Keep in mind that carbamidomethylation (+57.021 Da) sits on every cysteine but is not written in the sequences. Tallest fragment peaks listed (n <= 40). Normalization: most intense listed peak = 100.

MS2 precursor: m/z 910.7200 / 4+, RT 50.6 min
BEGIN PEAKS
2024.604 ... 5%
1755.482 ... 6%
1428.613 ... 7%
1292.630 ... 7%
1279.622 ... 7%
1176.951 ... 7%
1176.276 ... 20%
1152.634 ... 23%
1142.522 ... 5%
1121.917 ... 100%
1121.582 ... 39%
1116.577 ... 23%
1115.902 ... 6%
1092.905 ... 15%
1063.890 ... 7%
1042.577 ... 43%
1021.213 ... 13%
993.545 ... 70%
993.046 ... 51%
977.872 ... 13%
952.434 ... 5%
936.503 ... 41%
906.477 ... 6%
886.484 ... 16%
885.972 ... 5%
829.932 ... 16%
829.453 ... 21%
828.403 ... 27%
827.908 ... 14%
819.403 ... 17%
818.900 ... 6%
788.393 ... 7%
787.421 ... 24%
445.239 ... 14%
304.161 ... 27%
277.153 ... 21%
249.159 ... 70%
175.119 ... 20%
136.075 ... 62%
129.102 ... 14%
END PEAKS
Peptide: LYSSEESRPYTN(+0.98)KVITLWYRPPELLLGEER
Match confidence: 90%
Lower-ranked matches: LYSSEESRPYTNKVITLWYRPPELLLGEER with an M+1 precursor (10%)
A deamidated peptide is hard to tell from a heavier isotope of the unmodified one.
Modified residues: deamidation on N12 | Elemental formula: C166H255N41O51 | Theoretical neutral mass: 3638.8621 Da | Precursor mass error: -3.1 ppm | Share of listed intensity explained: 75% | Source protein: Cyclin-dependent kinase 13 (CDK13, Q14004) | Protein's organism: Homo sapiens | Measured neutral mass: 3638.851 Da
Matched peaks (best match):
y28^3	1121.917
y16^2+i	993.545
a2	249.159
imm Y	136.075
y16^2	993.046
y17^2	1042.577
y15^2	936.503
y2	304.161
b14^2	828.403
y10	1152.634
y13^2	829.453
b2	277.153
y1	175.119
y29^3	1176.276
b14-H2O^2	819.403
y27^3	1092.905
y24^3	977.872
b12	1428.613
y26^3	1063.890
precursor-NH3^4	906.477
y14^2	885.972
b8	952.434

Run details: Organism of origin: Homo sapiens. Proteins were digested with trypsin. Fragmentation type: HCD.